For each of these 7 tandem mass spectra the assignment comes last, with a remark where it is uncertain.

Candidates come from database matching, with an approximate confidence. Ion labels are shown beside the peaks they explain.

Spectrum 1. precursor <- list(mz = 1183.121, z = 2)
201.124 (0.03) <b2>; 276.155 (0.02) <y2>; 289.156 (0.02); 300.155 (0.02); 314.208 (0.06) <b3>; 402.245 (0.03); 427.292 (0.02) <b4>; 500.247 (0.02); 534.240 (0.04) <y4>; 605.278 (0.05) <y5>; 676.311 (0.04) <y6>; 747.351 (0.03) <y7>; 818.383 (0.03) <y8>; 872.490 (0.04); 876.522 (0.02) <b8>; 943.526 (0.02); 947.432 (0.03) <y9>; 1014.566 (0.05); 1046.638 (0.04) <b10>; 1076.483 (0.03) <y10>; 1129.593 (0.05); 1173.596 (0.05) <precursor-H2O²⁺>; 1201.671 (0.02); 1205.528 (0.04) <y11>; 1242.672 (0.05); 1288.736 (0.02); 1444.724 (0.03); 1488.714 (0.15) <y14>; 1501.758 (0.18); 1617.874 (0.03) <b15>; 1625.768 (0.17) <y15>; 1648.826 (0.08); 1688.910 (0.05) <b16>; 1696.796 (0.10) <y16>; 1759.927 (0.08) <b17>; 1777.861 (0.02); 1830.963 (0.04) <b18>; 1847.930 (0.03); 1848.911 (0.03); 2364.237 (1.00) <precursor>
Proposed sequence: SLLLQIAHGLLEEEAAAAEEEK as its M+1 isotope
Match confidence: 0.99
Precursor neutral mass: 2364.227 Da (M+1 peak)

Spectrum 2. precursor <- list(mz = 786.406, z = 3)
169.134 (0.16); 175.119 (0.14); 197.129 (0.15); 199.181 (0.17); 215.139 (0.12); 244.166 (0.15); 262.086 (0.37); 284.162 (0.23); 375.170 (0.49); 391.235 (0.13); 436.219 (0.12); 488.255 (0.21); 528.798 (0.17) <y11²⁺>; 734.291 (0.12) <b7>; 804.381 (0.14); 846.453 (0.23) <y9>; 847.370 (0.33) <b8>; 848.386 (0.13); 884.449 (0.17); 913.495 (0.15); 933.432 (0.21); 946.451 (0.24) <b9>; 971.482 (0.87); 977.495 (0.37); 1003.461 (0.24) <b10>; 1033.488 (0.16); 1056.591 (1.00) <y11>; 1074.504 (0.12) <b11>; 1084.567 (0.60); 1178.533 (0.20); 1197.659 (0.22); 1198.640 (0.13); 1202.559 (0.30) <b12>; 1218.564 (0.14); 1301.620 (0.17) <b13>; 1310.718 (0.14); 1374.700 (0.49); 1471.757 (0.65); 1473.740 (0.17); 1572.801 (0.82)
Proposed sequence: HFYGGN[+0.9840]GIVGAQVPLGAGVALAC[+57.0215]K
Match confidence: 0.80
Also possible: other - 0.20
Precursor neutral mass: 2356.196 Da

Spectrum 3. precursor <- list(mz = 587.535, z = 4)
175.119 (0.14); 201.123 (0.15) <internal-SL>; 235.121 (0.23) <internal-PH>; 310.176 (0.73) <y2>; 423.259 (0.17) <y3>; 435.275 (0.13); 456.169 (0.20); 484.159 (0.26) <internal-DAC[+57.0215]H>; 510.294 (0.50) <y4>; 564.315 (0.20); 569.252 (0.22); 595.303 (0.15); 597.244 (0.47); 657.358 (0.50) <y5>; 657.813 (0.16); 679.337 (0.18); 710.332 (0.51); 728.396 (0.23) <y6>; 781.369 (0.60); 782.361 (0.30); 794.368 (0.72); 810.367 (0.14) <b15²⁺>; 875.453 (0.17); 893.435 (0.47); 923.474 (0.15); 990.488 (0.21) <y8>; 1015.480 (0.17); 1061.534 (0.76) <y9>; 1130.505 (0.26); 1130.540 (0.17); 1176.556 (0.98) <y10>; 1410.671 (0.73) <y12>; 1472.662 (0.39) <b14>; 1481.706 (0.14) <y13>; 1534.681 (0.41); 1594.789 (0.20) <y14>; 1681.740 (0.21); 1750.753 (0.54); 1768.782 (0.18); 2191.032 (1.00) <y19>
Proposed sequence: GVDAC[+57.0215]HLLAPHN[+0.9840]ADFAFSLYK
Match confidence: 0.98
Precursor neutral mass: 2346.111 Da

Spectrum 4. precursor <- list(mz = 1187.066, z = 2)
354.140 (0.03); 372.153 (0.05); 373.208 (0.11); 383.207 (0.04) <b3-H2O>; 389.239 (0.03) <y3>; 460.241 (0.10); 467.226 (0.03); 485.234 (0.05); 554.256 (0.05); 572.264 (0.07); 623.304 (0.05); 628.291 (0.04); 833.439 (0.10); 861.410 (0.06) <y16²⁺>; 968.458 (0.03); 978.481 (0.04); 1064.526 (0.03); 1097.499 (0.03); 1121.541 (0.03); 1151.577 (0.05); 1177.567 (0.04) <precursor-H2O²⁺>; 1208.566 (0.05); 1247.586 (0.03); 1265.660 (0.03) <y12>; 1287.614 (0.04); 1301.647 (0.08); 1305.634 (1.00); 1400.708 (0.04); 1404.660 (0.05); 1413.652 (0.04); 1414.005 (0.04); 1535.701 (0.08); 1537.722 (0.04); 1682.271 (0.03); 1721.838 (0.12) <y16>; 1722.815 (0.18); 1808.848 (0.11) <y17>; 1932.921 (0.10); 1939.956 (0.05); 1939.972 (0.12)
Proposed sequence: LTWYSPEDDGGSAITNYIIEK as its M+1 isotope
Match confidence: 0.60
Also possible: other - 0.40
Precursor neutral mass: 2372.117 Da (M+1 peak)

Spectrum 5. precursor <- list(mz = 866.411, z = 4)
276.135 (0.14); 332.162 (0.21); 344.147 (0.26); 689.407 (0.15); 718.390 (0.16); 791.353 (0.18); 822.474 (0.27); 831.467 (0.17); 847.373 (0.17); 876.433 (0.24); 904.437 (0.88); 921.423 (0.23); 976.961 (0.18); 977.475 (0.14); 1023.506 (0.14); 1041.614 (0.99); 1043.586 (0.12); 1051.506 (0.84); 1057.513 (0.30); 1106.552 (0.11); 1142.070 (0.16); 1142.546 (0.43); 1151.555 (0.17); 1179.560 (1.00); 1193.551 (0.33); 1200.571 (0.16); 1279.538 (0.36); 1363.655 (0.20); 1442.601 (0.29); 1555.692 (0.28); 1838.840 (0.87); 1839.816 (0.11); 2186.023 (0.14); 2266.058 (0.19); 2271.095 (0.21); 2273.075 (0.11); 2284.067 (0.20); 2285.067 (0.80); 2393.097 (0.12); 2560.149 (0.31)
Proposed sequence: no confident match
Precursor neutral mass: 3461.615 Da

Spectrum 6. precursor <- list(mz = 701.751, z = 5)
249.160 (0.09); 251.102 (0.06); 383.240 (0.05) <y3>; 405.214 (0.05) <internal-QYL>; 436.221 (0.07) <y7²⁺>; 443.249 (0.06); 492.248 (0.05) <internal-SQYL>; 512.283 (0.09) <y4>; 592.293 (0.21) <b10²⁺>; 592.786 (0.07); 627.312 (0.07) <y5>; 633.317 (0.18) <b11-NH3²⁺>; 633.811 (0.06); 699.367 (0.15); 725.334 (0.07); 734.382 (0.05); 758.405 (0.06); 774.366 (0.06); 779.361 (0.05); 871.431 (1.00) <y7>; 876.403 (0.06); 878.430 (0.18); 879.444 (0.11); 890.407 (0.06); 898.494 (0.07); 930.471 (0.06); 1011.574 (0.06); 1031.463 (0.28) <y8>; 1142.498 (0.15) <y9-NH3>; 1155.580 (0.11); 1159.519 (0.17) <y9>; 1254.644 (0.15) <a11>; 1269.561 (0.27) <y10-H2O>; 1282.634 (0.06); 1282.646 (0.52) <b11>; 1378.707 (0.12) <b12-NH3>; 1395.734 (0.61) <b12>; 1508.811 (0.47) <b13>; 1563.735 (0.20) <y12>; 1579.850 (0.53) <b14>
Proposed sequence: [+57.0215]-DLGEEHFKGLVLIAFSQYLQQC[+57.0215]PFDEHVK
Match confidence: 0.25
Also possible: DLGEEHFK[+57.0215]GLVLIAFSQYLQQC[+57.0215]PFDEHVK - 0.10; other - 0.65
Same sequence; the site is what is uncertain.
Precursor neutral mass: 3503.719 Da

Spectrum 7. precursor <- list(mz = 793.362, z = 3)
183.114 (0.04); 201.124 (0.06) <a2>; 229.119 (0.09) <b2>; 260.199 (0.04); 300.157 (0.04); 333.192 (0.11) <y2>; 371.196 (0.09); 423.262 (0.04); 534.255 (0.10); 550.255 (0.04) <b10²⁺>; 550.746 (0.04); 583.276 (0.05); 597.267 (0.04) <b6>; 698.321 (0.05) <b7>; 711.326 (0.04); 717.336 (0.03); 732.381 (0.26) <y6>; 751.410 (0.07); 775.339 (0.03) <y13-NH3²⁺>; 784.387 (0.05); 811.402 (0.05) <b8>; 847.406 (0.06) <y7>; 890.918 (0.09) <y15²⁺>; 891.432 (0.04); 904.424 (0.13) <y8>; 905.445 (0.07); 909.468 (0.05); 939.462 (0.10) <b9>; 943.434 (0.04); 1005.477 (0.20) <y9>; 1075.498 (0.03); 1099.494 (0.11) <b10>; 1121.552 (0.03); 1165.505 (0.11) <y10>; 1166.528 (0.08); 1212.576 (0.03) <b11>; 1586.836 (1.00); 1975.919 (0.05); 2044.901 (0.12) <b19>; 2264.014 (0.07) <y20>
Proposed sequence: IDSSGHTLQC[+57.0215]LC[+57.0215]TGN[+0.9840]GRGEWK as its M+1 isotope
Match confidence: 0.90
Precursor neutral mass: 2377.064 Da (M+1 peak)

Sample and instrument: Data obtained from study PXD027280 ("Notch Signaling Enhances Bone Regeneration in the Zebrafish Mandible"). The sample under study is from Danio rerio. The proteins underwent trypsin digestion. MS/MS acquired on Q Exactive HF. Processing: isotope clusters collapsed and converted to charge 1; other peaks left as measured.